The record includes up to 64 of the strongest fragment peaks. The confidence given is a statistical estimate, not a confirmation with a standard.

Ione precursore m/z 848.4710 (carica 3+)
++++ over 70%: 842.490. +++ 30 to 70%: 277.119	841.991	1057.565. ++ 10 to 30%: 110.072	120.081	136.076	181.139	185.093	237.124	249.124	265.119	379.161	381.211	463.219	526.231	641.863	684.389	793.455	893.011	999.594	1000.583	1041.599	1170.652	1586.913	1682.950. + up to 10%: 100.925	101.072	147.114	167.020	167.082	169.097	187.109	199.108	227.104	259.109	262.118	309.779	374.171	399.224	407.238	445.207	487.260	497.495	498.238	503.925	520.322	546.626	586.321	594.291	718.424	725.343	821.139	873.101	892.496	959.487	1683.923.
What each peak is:
110.072: immonium H
120.081: immonium F
181.139: y1
249.124: a2
259.109: b2-H2O
277.119: b2
399.224: internal-PSLT
407.238: y3
445.207: b4-H2O
463.219: b4
520.322: y4
718.424: y6
793.455: y15 2+
841.991: y16 2+
842.490: y16 2+ iso1
892.496: y17 2+
999.594: y9
1682.950: y16
Peptide call: EFVSPSLTPPPAIAHPALPTIPER(+6), good
Modifications: a heavy SILAC label on R24; Molecular formula: C112[13C]6H185N29O33; Monoisotopic mass: 2542.3891 Da; Intensity explained: 47%; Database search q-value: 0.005; Species: Homo sapiens; Order taken from the database: E1-F2, V3-S4, P5-L7, P10-H15, P16-L18, P19-T20, P22-E23

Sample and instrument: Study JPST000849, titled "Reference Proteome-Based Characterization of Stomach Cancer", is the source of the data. The sample was prepared from Homo sapiens. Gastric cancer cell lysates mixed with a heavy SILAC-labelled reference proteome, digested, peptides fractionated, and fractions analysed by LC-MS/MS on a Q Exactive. Recorded for this sample: strain: SNU-1; material: cells; health: stomach cancer; fraction: fraction 7. Digestion protease: trypsin. Instrument and fragmentation method: Q Exactive, HCD.